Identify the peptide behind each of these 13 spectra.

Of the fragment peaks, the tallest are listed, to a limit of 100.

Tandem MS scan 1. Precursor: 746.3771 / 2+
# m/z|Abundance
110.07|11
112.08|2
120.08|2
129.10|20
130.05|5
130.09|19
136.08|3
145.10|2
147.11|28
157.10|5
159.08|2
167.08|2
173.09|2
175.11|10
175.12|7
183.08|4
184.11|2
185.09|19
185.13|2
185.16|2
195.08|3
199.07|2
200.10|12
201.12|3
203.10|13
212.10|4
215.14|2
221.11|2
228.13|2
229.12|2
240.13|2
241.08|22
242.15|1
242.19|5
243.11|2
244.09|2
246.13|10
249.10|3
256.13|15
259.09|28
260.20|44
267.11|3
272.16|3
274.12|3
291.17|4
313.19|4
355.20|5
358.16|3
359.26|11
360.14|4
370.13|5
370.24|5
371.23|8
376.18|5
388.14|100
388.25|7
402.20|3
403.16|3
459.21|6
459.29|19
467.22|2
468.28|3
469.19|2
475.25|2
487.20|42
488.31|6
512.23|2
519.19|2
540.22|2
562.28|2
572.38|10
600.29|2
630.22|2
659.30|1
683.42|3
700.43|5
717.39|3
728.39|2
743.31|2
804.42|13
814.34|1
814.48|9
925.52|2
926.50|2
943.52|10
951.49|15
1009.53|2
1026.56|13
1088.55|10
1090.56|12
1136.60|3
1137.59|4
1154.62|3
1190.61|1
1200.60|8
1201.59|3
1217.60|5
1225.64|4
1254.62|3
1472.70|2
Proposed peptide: TTAQM(+15.99)ENQLAQLK, confident
Theoretical neutral mass: 1490.7399 Da
What each peak is: 147.11 is y1, 260.20 is y2, 388.25 is y3, 459.29 is y4, 572.38 is y5, 700.43 is y6, 814.48 is y7, 943.52 is y8, 1090.56 is y9, 203.10 is b2, 402.20 is b4, 129.10 is y1-H2O, 130.09 is y1-NH3, 242.19 is y2-H2O, 370.24 is y3-H2O, 371.23 is y3-NH3, 925.52 is y8-H2O, 926.50 is y8-NH3, 1026.56 is y9-CH4SO, 1154.62 is y10-CH4SO, 1200.60 is y10-H2O, 1201.59 is y10-NH3, 185.09 is b2-H2O, 256.13 is b3-H2O, 175.11 is a2, 313.19 is internal QLA, 519.19 is internal QM(+15.99)EN

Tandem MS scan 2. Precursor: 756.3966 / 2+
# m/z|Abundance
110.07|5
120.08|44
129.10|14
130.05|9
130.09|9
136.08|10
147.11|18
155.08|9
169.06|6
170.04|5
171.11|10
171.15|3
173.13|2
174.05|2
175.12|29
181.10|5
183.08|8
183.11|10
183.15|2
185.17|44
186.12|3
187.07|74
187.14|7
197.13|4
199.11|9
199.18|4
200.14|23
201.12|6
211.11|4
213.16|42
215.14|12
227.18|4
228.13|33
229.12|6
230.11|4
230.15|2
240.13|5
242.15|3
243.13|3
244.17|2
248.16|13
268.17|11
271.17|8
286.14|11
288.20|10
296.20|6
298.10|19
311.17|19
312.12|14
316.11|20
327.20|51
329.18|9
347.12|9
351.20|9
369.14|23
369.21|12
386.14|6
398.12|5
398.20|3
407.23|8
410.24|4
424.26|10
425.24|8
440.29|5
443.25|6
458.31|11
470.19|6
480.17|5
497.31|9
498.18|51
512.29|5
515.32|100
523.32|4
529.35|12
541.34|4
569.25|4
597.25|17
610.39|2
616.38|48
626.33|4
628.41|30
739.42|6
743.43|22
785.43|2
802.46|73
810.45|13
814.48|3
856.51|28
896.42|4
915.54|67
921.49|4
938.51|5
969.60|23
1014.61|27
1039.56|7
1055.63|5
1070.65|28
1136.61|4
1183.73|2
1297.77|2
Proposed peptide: (-17.03)-QAEGEVLWSAGIIR, confident
Theoretical neutral mass: 1510.7780 Da
What each peak is: 175.12 is y1, 288.20 is y2, 458.31 is y4, 529.35 is y5, 616.38 is y6, 802.46 is y7, 915.54 is y8, 1014.61 is y9, 183.08 is b2, 312.12 is b3, 369.14 is b4, 498.18 is b5, 597.25 is b6, 896.42 is b8, 271.17 is y2-NH3, 785.43 is y7-NH3, 480.17 is b5-H2O, 155.08 is a2, 470.19 is a5, 569.25 is a6, 242.15 is internal AGI, 286.14 is internal GEV, 298.10 is internal EGE-H2O, 316.11 is internal EGE, 329.18 is internal SAGI

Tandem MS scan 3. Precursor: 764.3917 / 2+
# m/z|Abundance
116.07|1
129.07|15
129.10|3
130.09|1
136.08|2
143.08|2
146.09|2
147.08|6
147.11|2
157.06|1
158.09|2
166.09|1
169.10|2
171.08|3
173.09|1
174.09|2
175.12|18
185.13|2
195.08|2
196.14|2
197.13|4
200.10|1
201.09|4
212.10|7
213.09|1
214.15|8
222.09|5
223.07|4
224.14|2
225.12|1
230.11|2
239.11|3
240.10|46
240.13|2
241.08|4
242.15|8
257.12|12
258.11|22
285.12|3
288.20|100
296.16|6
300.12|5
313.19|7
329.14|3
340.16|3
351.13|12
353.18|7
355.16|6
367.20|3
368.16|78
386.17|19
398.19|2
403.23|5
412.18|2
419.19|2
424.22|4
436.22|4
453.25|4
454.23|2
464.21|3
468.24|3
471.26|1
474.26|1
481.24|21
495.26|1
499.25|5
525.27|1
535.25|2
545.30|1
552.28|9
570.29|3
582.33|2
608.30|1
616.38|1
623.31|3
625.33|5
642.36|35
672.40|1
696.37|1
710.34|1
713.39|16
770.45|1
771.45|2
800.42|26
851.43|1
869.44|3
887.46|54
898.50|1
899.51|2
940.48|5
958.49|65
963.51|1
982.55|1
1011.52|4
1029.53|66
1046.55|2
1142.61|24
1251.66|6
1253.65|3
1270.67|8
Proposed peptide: EQQLAASSAPAADLR, confident
Theoretical neutral mass: 1526.7689 Da | Protein match: Spectrin beta chain, non-erythrocytic 1 (LOC118278469, A0A9R0E5Y1)
What each peak is: 175.12 is y1, 288.20 is y2, 403.23 is y3, 474.26 is y4, 545.30 is y5, 642.36 is y6, 713.39 is y7, 800.42 is y8, 887.46 is y9, 958.49 is y10, 1029.53 is y11, 1142.61 is y12, 1270.67 is y13, 258.11 is b2, 386.17 is b3, 499.25 is b4, 570.29 is b5, 158.09 is y1-NH3, 625.33 is y6-NH3, 696.37 is y7-NH3, 869.44 is y9-H2O, 940.48 is y10-H2O, 1011.52 is y11-H2O, 1253.65 is y13-NH3, 240.10 is b2-H2O, 241.08 is b2-NH3, 368.16 is b3-H2O, 481.24 is b4-H2O, 552.28 is b5-H2O, 623.31 is b6-H2O, 710.34 is b7-H2O, 230.11 is a2, 471.26 is a4, 143.08 is internal AA, 169.10 is internal AP, 185.13 is internal LA, 214.15 is internal QL-CO, 240.13 is internal APA, 242.15 is internal QL, 257.12 is internal QQ, 313.19 is internal QLA, 355.16 is internal PAAD, 468.24 is internal PAADL

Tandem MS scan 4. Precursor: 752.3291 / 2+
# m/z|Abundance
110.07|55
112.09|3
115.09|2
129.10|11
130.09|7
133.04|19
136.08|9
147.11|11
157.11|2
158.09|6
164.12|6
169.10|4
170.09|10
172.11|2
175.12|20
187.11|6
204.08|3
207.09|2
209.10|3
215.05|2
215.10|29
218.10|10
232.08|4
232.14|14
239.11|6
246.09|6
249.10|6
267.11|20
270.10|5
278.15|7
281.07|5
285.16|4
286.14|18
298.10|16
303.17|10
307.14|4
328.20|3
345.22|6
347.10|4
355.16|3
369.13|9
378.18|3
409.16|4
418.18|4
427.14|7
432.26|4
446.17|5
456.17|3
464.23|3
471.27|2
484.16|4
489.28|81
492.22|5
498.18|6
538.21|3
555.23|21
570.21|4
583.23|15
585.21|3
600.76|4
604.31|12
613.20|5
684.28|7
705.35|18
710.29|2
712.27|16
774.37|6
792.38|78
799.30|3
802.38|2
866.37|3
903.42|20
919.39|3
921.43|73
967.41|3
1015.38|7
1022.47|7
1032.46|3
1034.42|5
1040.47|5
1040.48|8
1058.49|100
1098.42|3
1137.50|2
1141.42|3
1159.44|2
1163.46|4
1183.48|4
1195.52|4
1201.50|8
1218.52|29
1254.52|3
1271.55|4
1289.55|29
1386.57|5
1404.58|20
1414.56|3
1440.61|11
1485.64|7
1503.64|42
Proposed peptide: VDAC(+57.02)HESTDGSIGR, confident
Theoretical neutral mass: 1502.6420 Da
What each peak is: 175.12 is y1, 232.14 is y2, 345.22 is y3, 432.26 is y4, 489.28 is y5, 604.31 is y6, 705.35 is y7, 792.38 is y8, 921.43 is y9, 1058.49 is y10, 1218.52 is y11, 1289.55 is y12, 1404.58 is y13, 215.10 is b2, 286.14 is b3, 446.17 is b4, 583.23 is b5, 712.27 is b6, 799.30 is b7, 1015.38 is b9, 1159.44 is b11, 157.11 is y1-H2O, 158.09 is y1-NH3, 328.20 is y3-NH3, 471.27 is y5-H2O, 774.37 is y8-H2O, 903.42 is y9-H2O, 1040.48 is y10-H2O, 1201.50 is y11-NH3, 600.76 is y11-H2O^2+, 1271.55 is y12-H2O, 1386.57 is y13-H2O, 1141.42 is b11-H2O, 1254.52 is b12-H2O, 187.11 is a2, 418.18 is a4, 555.23 is a5, 684.28 is a6, 1503.64 is p, 204.08 is internal AC(+57.02)-CO, 232.08 is internal AC(+57.02), 239.11 is internal HE-CO, 249.10 is internal HE-H2O, 267.11 is internal HE, 270.10 is internal C(+57.02)H-CO, 298.10 is internal C(+57.02)H, 347.10 is internal DAC(+57.02), 369.13 is internal AC(+57.02)H, 427.14 is internal C(+57.02)HE, 484.16 is internal DAC(+57.02)H, 498.18 is internal AC(+57.02)HE, 110.07 is H immonium, 112.09 is R-NH3 immonium, 133.04 is C(cam) immonium

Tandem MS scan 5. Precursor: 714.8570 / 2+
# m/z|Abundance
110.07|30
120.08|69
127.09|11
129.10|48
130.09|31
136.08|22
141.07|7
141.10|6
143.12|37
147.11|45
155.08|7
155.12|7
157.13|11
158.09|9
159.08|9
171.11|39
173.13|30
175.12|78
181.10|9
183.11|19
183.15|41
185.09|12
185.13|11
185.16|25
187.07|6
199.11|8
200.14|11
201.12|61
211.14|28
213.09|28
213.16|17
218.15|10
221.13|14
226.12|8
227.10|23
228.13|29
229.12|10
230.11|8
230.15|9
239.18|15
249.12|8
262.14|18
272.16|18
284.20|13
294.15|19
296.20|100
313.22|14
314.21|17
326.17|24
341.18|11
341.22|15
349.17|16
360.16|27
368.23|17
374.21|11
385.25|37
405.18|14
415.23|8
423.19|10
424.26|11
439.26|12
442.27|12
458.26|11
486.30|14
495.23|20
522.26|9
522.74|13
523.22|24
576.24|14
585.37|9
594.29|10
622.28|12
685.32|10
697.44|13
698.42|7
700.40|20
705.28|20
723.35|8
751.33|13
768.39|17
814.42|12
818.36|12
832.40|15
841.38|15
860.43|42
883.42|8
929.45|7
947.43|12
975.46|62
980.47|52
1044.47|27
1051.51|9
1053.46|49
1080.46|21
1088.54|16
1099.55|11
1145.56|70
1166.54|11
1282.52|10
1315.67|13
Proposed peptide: LSLAPDFYVEM(+15.99)K, confident
Theoretical neutral mass: 1427.7007 Da
What each peak is: 147.11 is y1, 294.15 is y2, 423.19 is y3, 522.26 is y4, 685.32 is y5, 1044.47 is y8, 522.74 is y8^2+, 201.12 is b2, 314.21 is b3, 129.10 is y1-H2O, 130.09 is y1-NH3, 230.15 is y2-CH4SO, 405.18 is y3-H2O, 458.26 is y4-CH4SO, 768.39 is y6-CH4SO, 883.42 is y7-CH4SO, 980.47 is y8-CH4SO, 1051.51 is y9-CH4SO, 183.11 is b2-H2O, 296.20 is b3-H2O, 173.13 is a2, 272.16 is internal SLA, 360.16 is internal PDF, 523.22 is internal PDFY, 622.28 is internal PDFYV, 751.33 is internal PDFYVE, 120.08 is F immonium, 136.08 is Y immonium

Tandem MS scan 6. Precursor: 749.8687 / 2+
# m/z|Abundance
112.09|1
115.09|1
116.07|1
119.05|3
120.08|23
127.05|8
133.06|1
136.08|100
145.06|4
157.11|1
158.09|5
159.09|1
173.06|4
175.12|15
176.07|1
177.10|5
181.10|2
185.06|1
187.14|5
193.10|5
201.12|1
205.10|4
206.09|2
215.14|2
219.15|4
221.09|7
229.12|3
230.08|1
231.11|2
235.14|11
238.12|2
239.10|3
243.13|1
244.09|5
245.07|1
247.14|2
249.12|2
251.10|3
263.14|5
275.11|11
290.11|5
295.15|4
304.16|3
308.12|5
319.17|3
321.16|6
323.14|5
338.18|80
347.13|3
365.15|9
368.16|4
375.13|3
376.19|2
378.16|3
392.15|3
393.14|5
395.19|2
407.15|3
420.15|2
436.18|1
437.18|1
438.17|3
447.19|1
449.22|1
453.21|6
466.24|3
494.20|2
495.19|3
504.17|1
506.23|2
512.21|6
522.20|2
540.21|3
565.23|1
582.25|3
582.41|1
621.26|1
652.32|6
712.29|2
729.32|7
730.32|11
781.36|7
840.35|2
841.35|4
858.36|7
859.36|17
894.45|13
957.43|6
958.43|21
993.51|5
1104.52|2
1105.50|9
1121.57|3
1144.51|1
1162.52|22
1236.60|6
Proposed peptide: VYDQVIEWFGSR, confident
Theoretical neutral mass: 1497.7252 Da
What each peak is: 175.12 is y1, 319.17 is y3, 466.24 is y4, 652.32 is y5, 781.36 is y6, 894.45 is y7, 993.51 is y8, 1121.57 is y9, 1236.60 is y10, 263.14 is b2, 378.16 is b3, 506.23 is b4, 157.11 is y1-H2O, 158.09 is y1-NH3, 449.22 is y4-NH3, 235.14 is a2, 407.15 is internal YDQ, 112.09 is R-NH3 immonium, 120.08 is F immonium, 136.08 is Y immonium, 159.09 is W immonium

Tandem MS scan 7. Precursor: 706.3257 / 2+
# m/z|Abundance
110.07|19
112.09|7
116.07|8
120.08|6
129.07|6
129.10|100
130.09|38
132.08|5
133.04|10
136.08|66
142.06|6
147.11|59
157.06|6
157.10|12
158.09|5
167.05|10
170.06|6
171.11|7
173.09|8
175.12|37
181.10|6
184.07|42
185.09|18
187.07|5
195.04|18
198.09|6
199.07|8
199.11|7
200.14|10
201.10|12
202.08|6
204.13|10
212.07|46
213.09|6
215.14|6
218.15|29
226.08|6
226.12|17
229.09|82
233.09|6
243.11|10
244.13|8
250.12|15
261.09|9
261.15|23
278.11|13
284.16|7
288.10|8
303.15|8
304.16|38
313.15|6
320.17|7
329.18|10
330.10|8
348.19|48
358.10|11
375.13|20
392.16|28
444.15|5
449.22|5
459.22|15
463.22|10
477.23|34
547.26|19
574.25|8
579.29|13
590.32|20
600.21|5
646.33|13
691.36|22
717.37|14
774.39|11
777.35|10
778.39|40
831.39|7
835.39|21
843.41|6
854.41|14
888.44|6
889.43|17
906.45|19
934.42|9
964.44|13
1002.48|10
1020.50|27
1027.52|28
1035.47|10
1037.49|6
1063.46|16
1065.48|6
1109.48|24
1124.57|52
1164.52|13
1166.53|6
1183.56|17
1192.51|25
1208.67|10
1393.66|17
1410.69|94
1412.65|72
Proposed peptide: NNYNQSTLESNK, confident
Theoretical neutral mass: 1410.6375 Da | Protein match: V-type proton ATPase subunit a (LOC118268468, A0A9R0F6C3)
What each peak is: 147.11 is y1, 261.15 is y2, 348.19 is y3, 477.23 is y4, 590.32 is y5, 691.36 is y6, 778.39 is y7, 906.45 is y8, 1020.50 is y9, 1183.56 is y10, 229.09 is b2, 392.16 is b3, 129.10 is y1-H2O, 130.09 is y1-NH3, 244.13 is y2-NH3, 459.22 is y4-H2O, 888.44 is y8-H2O, 889.43 is y8-NH3, 1002.48 is y9-H2O, 1166.53 is y10-NH3, 212.07 is b2-NH3, 375.13 is b3-NH3, 201.10 is a2, 136.08 is Y immonium

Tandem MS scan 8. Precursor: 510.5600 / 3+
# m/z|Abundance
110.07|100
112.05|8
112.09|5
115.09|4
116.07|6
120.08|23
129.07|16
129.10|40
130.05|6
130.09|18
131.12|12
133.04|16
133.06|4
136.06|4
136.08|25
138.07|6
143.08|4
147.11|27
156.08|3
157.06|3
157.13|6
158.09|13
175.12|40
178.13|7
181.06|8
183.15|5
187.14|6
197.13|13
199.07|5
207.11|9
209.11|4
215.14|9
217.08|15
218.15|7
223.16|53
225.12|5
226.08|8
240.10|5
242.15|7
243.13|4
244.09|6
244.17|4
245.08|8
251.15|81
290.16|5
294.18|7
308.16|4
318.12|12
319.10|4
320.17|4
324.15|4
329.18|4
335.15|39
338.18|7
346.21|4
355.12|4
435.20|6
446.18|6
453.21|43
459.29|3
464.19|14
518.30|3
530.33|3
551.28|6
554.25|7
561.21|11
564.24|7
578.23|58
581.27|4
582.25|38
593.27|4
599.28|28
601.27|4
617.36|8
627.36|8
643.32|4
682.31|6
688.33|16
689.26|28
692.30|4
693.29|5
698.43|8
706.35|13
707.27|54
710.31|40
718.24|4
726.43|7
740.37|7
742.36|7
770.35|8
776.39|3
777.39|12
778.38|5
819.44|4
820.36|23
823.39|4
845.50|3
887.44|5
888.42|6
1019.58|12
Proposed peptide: HLSDEQLENEC(+57.02)R, confident
Theoretical neutral mass: 1528.6576 Da
What each peak is: 175.12 is y1, 335.15 is y2, 464.19 is y3, 578.23 is y4, 707.27 is y5, 820.36 is y6, 251.15 is b2, 338.18 is b3, 453.21 is b4, 582.25 is b5, 710.31 is b6, 823.39 is b7, 158.09 is y1-NH3, 318.12 is y2-NH3, 446.18 is y3-H2O, 561.21 is y4-NH3, 320.17 is b3-H2O, 435.20 is b4-H2O, 564.24 is b5-H2O, 692.30 is b6-H2O, 693.29 is b6-NH3, 223.16 is a2, 554.25 is a5, 682.31 is a6, 217.08 is internal DE-CO, 226.08 is internal EN-H2O, 242.15 is internal QL, 244.09 is internal EN, 245.08 is internal DE, 110.07 is H immonium, 112.09 is R-NH3 immonium, 133.04 is C(cam) immonium

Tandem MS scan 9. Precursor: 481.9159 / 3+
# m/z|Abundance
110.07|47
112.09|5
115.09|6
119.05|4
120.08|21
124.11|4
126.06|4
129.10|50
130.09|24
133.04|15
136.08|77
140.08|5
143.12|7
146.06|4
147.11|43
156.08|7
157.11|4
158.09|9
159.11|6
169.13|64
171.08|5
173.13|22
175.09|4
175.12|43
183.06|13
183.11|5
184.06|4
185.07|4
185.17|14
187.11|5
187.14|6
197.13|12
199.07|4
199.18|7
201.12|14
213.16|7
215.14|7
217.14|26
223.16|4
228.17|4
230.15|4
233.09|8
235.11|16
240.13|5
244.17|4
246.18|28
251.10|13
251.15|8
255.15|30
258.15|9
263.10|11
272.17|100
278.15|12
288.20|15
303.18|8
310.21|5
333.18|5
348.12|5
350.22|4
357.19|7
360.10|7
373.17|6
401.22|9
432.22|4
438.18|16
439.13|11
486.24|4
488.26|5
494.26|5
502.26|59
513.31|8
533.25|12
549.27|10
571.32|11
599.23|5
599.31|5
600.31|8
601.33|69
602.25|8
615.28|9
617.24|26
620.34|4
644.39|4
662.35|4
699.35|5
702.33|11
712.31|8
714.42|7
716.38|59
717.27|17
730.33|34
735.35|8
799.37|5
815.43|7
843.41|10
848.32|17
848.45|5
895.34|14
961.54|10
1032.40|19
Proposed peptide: KEDEDLIVTEPR, confident
Theoretical neutral mass: 1442.7253 Da
What each peak is: 175.12 is y1, 272.17 is y2, 401.22 is y3, 502.26 is y4, 601.33 is y5, 714.42 is y6, 258.15 is b2, 373.17 is b3, 617.24 is b5, 730.33 is b6, 843.41 is b7, 157.11 is y1-H2O, 158.09 is y1-NH3, 255.15 is y2-NH3, 240.13 is b2-H2O, 599.23 is b5-H2O, 712.31 is b6-H2O, 230.15 is a2, 702.33 is a6, 360.10 is internal DED, 112.09 is R-NH3 immonium

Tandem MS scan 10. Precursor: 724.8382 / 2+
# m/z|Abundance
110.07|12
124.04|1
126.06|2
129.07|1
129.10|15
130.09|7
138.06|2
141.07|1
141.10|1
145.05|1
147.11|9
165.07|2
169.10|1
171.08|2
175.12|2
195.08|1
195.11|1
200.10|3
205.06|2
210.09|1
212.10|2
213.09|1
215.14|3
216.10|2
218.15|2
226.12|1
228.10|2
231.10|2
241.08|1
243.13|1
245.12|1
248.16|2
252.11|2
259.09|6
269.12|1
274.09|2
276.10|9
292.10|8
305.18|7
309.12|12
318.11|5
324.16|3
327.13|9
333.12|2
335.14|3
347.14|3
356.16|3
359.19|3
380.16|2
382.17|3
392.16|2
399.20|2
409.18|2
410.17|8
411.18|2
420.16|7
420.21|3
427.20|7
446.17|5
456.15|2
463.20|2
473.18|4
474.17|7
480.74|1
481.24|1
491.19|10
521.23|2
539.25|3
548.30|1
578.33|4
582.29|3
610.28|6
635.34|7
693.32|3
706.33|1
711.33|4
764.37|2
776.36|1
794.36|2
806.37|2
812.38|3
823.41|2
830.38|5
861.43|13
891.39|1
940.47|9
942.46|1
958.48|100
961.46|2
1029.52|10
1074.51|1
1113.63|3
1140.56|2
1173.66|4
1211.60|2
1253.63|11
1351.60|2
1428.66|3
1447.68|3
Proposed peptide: SGM(+15.99)QAPPESQATTK, confident
Theoretical neutral mass: 1447.6613 Da | Protein match: MICOS complex subunit MIC60 (LOC118270324, A0A9R0D698)
What each peak is: 147.11 is y1, 248.16 is y2, 548.30 is y5, 635.34 is y6, 764.37 is y7, 861.43 is y8, 958.48 is y9, 1029.52 is y10, 292.10 is b3, 420.16 is b4, 491.19 is b5, 129.10 is y1-H2O, 130.09 is y1-NH3, 940.47 is y9-H2O, 1140.56 is y11-NH3, 228.10 is b3-CH4SO, 274.09 is b3-H2O, 356.16 is b4-CH4SO, 427.20 is b5-CH4SO, 473.18 is b5-H2O, 474.17 is b5-NH3, 392.16 is a4, 463.20 is a5, 141.10 is internal AP-CO, 169.10 is internal AP, 195.11 is internal PP, 200.10 is internal QA, 205.06 is internal GM(+15.99), 216.10 is internal SQ, 276.10 is internal M(+15.99)Q, 324.16 is internal PPE, 333.12 is internal GM(+15.99)Q, 347.14 is internal M(+15.99)QA, 539.25 is internal PPESQ, 610.28 is internal PPESQA

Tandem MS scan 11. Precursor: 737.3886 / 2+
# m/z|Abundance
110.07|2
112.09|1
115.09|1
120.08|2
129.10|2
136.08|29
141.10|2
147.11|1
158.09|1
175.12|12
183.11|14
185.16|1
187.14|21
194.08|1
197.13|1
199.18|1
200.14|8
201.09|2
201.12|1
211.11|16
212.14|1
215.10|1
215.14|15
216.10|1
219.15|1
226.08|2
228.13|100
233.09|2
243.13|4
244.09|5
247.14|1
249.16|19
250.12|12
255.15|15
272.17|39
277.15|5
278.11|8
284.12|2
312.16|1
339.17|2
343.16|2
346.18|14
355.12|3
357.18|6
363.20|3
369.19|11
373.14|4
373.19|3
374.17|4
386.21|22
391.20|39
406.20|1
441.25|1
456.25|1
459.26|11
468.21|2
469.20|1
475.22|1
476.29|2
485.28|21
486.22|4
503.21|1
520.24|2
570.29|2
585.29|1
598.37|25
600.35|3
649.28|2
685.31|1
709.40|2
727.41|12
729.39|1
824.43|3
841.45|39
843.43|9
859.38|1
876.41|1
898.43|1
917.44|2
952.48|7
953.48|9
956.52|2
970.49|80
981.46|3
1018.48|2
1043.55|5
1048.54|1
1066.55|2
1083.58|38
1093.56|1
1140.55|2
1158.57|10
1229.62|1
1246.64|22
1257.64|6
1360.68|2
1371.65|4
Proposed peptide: LNYIENEIVNPR, confident
Theoretical neutral mass: 1472.7623 Da | Protein match: mRNA-capping enzyme (LOC118281851, A0A2H1VYM1)
What each peak is: 175.12 is y1, 272.17 is y2, 386.21 is y3, 485.28 is y4, 598.37 is y5, 727.41 is y6, 841.45 is y7, 970.49 is y8, 1083.58 is y9, 1246.64 is y10, 1360.68 is y11, 228.13 is b2, 391.20 is b3, 876.41 is b7, 158.09 is y1-NH3, 255.15 is y2-NH3, 369.19 is y3-NH3, 709.40 is y6-H2O, 824.43 is y7-NH3, 952.48 is y8-H2O, 953.48 is y8-NH3, 1066.55 is y9-NH3, 1229.62 is y10-NH3, 211.11 is b2-NH3, 373.19 is b3-H2O, 374.17 is b3-NH3, 859.38 is b7-NH3, 200.14 is a2, 363.20 is a3, 215.14 is internal IE-CO, 216.10 is internal EN-CO, 226.08 is internal EN-H2O, 243.13 is internal IE, 244.09 is internal EN, 249.16 is internal YI-CO, 250.12 is internal NY-CO, 277.15 is internal YI, 278.11 is internal NY, 339.17 is internal IEN-H2O, 355.12 is internal ENE-H2O, 357.18 is internal IEN, 373.14 is internal ENE, 406.20 is internal YIE, 456.25 is internal NEIV, 486.22 is internal IENE, 520.24 is internal NYIE, 112.09 is R-NH3 immonium, 136.08 is Y immonium

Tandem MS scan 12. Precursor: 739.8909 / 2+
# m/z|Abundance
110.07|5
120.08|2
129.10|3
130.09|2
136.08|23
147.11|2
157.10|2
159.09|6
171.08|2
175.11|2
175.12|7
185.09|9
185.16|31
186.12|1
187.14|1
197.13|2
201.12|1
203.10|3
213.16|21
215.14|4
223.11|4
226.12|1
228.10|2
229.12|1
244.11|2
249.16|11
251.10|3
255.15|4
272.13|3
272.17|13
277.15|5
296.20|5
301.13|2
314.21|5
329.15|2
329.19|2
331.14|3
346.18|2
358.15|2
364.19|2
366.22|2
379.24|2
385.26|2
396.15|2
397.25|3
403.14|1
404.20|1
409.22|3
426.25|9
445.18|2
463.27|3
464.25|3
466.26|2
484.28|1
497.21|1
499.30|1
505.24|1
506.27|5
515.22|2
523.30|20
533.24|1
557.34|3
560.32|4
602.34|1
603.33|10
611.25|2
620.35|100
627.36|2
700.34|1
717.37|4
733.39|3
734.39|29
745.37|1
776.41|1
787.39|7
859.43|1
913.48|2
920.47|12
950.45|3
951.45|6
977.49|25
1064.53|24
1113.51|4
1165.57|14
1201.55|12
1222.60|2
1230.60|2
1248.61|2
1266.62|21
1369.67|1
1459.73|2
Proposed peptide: VLTTSGWNPPPGPR, confident
Theoretical neutral mass: 1477.7678 Da
What each peak is: 175.12 is y1, 272.17 is y2, 329.19 is y3, 426.25 is y4, 523.30 is y5, 620.35 is y6, 734.39 is y7, 920.47 is y8, 977.49 is y9, 1064.53 is y10, 1165.57 is y11, 1266.62 is y12, 213.16 is b2, 314.21 is b3, 859.43 is b8, 255.15 is y2-NH3, 409.22 is y4-NH3, 506.27 is y5-NH3, 603.33 is y6-NH3, 717.37 is y7-NH3, 1248.61 is y12-H2O, 296.20 is b3-H2O, 397.25 is b4-H2O, 484.28 is b5-H2O, 185.16 is a2, 175.11 is internal TT-CO, 185.09 is internal TT-H2O, 187.14 is internal LT-CO, 197.13 is internal LT-H2O, 203.10 is internal TT, 215.14 is internal LT, 244.11 is internal GW, 331.14 is internal SGW, 358.15 is internal GWN, 445.18 is internal SGWN, 159.09 is W immonium

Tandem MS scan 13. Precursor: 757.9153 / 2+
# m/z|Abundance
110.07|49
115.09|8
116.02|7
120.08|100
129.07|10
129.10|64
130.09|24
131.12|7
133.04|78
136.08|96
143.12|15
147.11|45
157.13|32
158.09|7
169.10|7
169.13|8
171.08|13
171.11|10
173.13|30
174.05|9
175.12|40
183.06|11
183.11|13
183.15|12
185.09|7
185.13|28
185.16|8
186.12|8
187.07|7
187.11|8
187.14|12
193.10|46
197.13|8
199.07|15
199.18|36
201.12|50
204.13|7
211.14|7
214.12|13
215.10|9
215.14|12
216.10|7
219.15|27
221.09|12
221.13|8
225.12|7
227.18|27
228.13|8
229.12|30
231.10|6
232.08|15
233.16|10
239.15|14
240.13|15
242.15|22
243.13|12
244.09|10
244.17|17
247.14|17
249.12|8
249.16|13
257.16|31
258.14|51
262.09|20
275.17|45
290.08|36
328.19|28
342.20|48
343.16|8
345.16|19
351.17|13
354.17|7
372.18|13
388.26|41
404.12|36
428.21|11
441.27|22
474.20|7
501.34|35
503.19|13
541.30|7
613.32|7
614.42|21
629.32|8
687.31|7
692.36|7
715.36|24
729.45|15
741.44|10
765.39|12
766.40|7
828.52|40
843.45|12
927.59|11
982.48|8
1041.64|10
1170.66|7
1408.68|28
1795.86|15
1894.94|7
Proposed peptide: LAC(+57.02)ENVVDILIQK, confident
Theoretical neutral mass: 1513.8174 Da
What each peak is: 147.11 is y1, 275.17 is y2, 388.26 is y3, 501.34 is y4, 614.42 is y5, 729.45 is y6, 828.52 is y7, 927.59 is y8, 1041.64 is y9, 185.13 is b2, 345.16 is b3, 474.20 is b4, 687.31 is b6, 129.10 is y1-H2O, 130.09 is y1-NH3, 257.16 is y2-H2O, 258.14 is y2-NH3, 692.36 is y12-H2O^2+, 157.13 is a2, 328.19 is internal VDI, 342.20 is internal DIL, 343.16 is internal ENV, 404.12 is internal C(+57.02)EN, 428.21 is internal NVVD, 441.27 is internal VDIL, 503.19 is internal C(+57.02)ENV, 133.04 is C(cam) immonium

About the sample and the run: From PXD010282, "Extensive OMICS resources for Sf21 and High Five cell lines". Organisms in this study: Spodoptera frugiperda and Trichoplusia ni. Digest: trypsin. Note that fragments of known charge are reported as if singly charged.